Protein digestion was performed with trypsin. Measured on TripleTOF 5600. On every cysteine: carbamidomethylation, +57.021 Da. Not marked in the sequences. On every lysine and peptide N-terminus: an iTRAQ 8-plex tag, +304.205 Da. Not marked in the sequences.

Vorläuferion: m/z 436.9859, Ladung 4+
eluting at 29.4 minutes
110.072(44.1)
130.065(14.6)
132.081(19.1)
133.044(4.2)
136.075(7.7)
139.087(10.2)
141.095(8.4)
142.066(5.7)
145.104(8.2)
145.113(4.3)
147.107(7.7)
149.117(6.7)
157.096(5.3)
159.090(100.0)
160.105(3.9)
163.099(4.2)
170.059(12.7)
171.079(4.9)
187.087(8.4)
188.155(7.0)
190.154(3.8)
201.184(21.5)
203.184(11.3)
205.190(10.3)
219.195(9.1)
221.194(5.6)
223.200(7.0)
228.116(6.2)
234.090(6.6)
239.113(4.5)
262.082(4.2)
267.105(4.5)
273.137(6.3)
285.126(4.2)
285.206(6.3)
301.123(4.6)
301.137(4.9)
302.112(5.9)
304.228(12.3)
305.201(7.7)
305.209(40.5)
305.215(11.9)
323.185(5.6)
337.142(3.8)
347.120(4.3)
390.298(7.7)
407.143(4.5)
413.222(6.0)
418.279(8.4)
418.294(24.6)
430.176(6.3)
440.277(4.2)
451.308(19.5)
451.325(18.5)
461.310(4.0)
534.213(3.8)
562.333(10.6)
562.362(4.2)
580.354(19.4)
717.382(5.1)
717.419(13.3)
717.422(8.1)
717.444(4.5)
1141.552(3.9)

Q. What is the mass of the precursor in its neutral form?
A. 1743.914 Da, which is the difference m/z − 1.00728 multiplied by 4.

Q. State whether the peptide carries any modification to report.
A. The answer is no.

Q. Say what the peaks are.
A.
159.090: immonium W
110.072: immonium H
305.209: intact tag
418.294: b1
580.354: y2
451.325: y1
717.419: y3
136.075: immonium Y
390.298: a1
1141.552: y6

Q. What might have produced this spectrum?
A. LWCTYHEK
Assignment confidence: 0.99

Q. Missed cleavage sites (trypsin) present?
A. No site was missed.

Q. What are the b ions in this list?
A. b1.

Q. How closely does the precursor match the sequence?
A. Error in ppm: -4.7 (calculated m/z 436.9880).

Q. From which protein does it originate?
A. NADP-dependent oxidoreductase domain-containing protein (AKR1B1, A0ABI7WVV1), residues 79 to 86.